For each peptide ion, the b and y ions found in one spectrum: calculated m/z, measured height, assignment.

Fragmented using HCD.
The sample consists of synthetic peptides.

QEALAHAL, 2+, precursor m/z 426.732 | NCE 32
132.102  23% y1
203.139  21% y2
258.108  11% b2
262.663  13% y5++
298.182  3% y6++
325.666  5% b6++
329.146  6% b3
340.198  85% y3
361.185  22% b7++
411.235  100% y4
442.230  2% b4
513.267  3% b5
524.319  41% y5
595.356  51% y6
724.399  6% y7

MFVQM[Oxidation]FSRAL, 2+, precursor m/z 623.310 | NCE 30
132.102  33% y1
203.139  9% y2
279.116  100% b2
359.240  18% y3
378.185  19% b3
434.721  16% y7++
446.272  28% y4
484.255  9% y8++
593.341  43% y5
740.376  52% y6
868.435  64% y7
967.503  45% y8
1114.571  15% y9

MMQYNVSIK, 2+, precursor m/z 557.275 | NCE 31
147.113  31% y1
260.197  6% y2
263.088  24% b2
347.229  35% y3
391.147  16% b3
426.235  6% y7++
446.297  7% y4
491.755  5% y8++
560.340  22% y5
723.404  79% y6
851.462  100% y7
967.438  7% b8
982.503  47% y8

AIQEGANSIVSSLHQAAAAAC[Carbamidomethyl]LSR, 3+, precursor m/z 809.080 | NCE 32
175.119  18% y1
185.128  88% b2
262.151  11% y2
268.136  1% y4++
313.187  78% b3
375.235  11% y3
442.230  21% b4
499.251  8% b5
509.759  2% y10++
535.266  25% y4
578.288  48% y11++
606.303  36% y5
634.830  10% y12++
677.340  46% y6
678.346  32% y13++
684.331  4% b7
721.862  69% y14++
748.377  58% y7
768.394  1% b15++
771.396  90% y15++
819.414  74% y8
827.938  36% y16++
839.431  3% b17++
871.454  55% y17++
890.451  100% y9
928.476  54% y18++
963.994  21% y19++
983.516  9% b10
992.505  97% y20++
1018.510  86% y10
1057.026  65% y21++
1070.548  2% b11
1082.544  2% b22++
1121.056  16% y22++
1155.569  71% y11
1157.580  13% b12
1268.653  17% y12
1270.664  3% b13
1355.685  19% y13
1407.723  1% b14
1442.717  45% y14
1541.785  30% y15
1654.869  4% y16
1741.901  2% y17

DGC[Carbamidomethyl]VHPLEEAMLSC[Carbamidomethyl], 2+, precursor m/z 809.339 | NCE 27
179.048  67% y1
266.081  100% y2
333.086  1% b3
379.165  17% y3
432.155  1% b4
510.205  3% y4
519.221  4% b9++
554.740  19% b10++
569.214  15% b5
581.242  1% y5
620.260  6% b11++
676.802  3% b12++
720.318  5% b13++
779.350  4% b7
908.393  7% b8
1037.436  9% b9
1049.464  1% y9
1108.473  30% b10
1239.513  47% b11
1352.597  39% b12
1439.629  11% b13

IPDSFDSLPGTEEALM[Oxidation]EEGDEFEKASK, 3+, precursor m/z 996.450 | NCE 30
147.113  23% y1
211.144  23% b2
234.145  41% y2
305.182  58% y3
326.171  27% b3
413.203  18% b4
433.277  50% y4
505.743  5% y9++
562.320  23% y5
675.298  33% b6
708.303  24% y12++
762.330  61% b7
764.845  6% y13++
800.364  7% y14++
838.430  38% y7
864.885  6% y15++
875.415  100% b8
953.457  29% y8
979.930  5% y17++
1010.479  78% y9
1056.968  65% y19++
1113.510  7% y20++
1130.536  15% b11
1139.521  47% y10
1259.579  8% b12
1268.564  47% y11
1415.599  30% y12
1459.659  17% b14

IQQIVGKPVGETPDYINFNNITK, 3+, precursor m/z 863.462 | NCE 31
147.113  11% y1
242.150  100% b2
248.160  29% y2
361.245  7% y3
370.208  54% b3
384.242  1% b7++
432.769  1% b8++
475.287  11% y4
482.267  1% y8++
483.293  40% b4
563.798  1% y9++
582.361  23% b5
589.330  21% y5
625.859  2% b12++
639.382  7% b6
669.838  43% y11++
720.362  8% y12++
736.399  24% y6
767.477  4% b7
813.394  1% y14++
850.442  66% y7
911.455  14% y16++
963.526  28% y8
975.502  5% y17++
1004.013  11% y18++
1053.547  17% y19++
1110.089  8% y20++
1126.589  18% y9
1149.663  7% b11
1174.118  3% y21++
1241.616  11% y10
1250.710  15% b12
1338.669  45% y11
1439.717  5% y12
1462.790  2% b14
1625.781  6% y14
1821.902  6% y16

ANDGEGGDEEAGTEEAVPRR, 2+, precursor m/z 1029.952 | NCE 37
175.119  51% y1
186.087  9% b2
428.273  23% y3
527.341  5% y4
543.289  18% y10++
598.378  21% y5
607.810  14% y11++
672.331  99% y12++
727.421  8% y6
786.866  51% y15++
879.898  100% y17++
994.433  6% y19++
1014.533  9% y9
1085.570  11% y10